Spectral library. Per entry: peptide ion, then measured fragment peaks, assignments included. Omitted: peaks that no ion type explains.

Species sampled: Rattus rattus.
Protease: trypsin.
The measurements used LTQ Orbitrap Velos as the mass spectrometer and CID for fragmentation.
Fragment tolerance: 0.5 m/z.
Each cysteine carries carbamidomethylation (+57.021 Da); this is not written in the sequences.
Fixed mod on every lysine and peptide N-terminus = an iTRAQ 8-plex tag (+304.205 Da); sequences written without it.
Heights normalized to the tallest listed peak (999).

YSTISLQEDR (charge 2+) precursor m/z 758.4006
290.23:171 (y2)
440.35:181 (a1)
468.34:478 (b1)
638.32:170 (b3-H2O)
730.49:114 (y6-NH3)
838.54:229 (b5-H2O)
856.57:112 (b5)
860.53:199 (y7)
951.67:119 (b6-H2O)
961.59:240 (y8)
969.63:127 (b6)
1048.64:999 (y9)
1049.62:420 (y9 isotope)
1226.68:127 (b8)
1341.66:258 (b9)
1342.67:171 (b9 isotope)
Reliability: confident, 99%

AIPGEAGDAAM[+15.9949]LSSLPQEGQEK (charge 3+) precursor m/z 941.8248
376.30:75 (b1)
451.34:49 (y1)
489.35:359 (b2)
490.34:62 (b2 isotope)
560.44:262 (y7^2+)
579.46:111 (b10^2+)
617.08:50 (y8^2+)
653.02:375 (b11^2+)
709.66:283 (b12^2+)
744.13:61 (b13-H2O^2+)
753.12:152 (b13^2+)
765.51:92 (y4)
843.87:82 (b15-H2O^2+)
894.46:61 (y5)
1086.58:48 (b9)
1119.64:999 (y7)
1120.62:420 (y7 isotope)
1157.60:79 (b10)
1158.56:44 (b10 isotope)
1232.63:54 (y8)
1319.61:39 (y9)
1704.73:144 (b15)
1705.79:113 (b15 isotope)
Reliability: confident, 99%

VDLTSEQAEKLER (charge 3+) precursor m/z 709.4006
404.39:266 (b1)
519.32:592 (b2)
520.34:105 (b2 isotope)
589.60:116 (y7^2+)
632.54:170 (b3)
804.81:667 (y11^2+)
849.65:123 (y4)
855.46:104 (b10^2+)
862.27:502 (y12^2+)
912.30:999 (b11^2+)
976.88:217 (b12^2+)
Reliability: confident, 99%